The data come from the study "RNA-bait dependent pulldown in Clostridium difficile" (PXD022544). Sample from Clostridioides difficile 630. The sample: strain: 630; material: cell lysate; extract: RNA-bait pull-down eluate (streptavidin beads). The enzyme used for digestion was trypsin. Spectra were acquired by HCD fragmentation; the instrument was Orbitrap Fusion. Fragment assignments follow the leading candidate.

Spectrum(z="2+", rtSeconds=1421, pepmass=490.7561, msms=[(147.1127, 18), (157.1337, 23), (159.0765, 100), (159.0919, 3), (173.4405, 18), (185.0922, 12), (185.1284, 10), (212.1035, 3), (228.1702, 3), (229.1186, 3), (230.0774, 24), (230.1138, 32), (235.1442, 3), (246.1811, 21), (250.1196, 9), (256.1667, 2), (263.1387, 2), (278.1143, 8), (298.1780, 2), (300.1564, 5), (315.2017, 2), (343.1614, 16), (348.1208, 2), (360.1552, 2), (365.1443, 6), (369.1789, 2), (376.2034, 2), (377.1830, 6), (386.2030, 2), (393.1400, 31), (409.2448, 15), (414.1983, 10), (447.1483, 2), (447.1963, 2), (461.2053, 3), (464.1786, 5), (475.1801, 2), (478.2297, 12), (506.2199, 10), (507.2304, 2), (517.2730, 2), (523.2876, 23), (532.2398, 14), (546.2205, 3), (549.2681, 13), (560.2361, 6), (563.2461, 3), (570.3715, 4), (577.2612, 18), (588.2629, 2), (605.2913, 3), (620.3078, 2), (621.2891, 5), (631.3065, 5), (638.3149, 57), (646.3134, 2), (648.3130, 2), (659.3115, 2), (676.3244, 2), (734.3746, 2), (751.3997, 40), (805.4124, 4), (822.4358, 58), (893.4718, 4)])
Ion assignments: {"147.1127": "y1 +K", "246.1811": "y2 +V", "409.2448": "y3 +Y", "523.2876": "y4 +N", "638.3149": "y5 +D", "751.3997": "y6 +L", "376.2034": "y6^2", "822.4358": "y7 +A", "893.4718": "y8 +A", "159.0765": "b2 +SA", "230.1138": "b3 +A", "228.1702": "y2-18", "620.3078": "y5-18", "621.2891": "y5-17", "734.3746": "y6-17", "805.4124": "y7-17", "212.1035": "b3-18", "157.1337": "int AL-28", "185.1284": "int AL", "229.1186": "int LD", "230.0774": "int DN", "235.1442": "int YV-28", "250.1196": "int NY-28", "256.1667": "int AAL", "263.1387": "int YV", "278.1143": "int NY", "300.1564": "int ALD", "343.1614": "int LDN", "377.1830": "int NYV", "393.1400": "int DNY", "414.1983": "int ALDN"}
Possible identities:
  SAALDNYVK | confident, 99%
Modifications: none | Error: +0.2 ppm | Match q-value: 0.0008 | Protein: Multiprotein-complex assembly TPR repeat-containing protein (CD630_21230, Q185R2) | Protein positions: 43-51 | Residues the ladder does not order: none